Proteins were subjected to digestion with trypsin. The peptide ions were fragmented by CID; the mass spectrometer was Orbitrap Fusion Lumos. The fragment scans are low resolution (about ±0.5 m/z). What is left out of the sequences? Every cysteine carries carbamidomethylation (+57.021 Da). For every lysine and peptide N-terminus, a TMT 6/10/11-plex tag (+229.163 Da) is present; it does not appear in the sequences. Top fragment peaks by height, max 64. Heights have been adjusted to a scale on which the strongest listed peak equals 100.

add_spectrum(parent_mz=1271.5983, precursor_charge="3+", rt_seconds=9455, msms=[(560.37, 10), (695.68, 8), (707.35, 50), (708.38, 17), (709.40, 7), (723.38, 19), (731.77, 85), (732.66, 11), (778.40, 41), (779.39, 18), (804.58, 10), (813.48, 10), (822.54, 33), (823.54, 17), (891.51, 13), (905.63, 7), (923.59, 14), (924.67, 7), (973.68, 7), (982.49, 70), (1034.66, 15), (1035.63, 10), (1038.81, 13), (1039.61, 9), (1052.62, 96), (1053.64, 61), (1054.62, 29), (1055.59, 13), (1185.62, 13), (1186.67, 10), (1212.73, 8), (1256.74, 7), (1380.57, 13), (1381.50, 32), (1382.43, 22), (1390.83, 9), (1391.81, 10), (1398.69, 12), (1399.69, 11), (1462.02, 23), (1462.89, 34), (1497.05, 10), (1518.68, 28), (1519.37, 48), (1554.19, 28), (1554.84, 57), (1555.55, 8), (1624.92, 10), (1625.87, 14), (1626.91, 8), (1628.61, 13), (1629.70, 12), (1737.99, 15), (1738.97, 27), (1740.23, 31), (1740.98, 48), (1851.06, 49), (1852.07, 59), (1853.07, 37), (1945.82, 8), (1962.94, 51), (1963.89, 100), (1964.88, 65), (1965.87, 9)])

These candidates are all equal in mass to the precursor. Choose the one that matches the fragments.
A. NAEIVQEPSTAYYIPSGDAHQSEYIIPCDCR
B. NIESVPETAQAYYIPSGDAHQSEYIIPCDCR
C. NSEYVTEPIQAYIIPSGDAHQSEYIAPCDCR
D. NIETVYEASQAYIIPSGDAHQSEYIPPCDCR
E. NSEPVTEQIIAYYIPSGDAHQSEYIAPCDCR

Result: C, NSEYVTEPIQAYIIPSGDAHQSEYIAPCDCR. Totals of matched b and y ions: 5 for A, 5 for B, 23 for C, 4 for D and 16 for E.

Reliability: confident, 99%
Fragment assignments:
b3	560.37
y5	707.35
y5 13C	708.38
b4	723.38
y6	778.40
y6 13C	779.39
b5	822.54
b5 13C	823.54
y7	891.51
b6-H2O	905.63
b6	923.59
b6 13C	924.67
b7-H2O	1034.66
y18^2	1038.81
b7	1052.62
b7 13C	1053.64
b23^2	1380.57
y24^2	1381.50
b10	1390.83
b10 13C	1391.81
y11	1398.69
y11 13C	1399.69
b24^2	1462.02
y12-NH3 or b25^2	1518.68
b26^2	1554.19
b12	1624.92
b13	1737.99
b29^2	1740.23
b14	1851.06
b14 13C	1852.07
y17-NH3	1945.82
y17	1962.94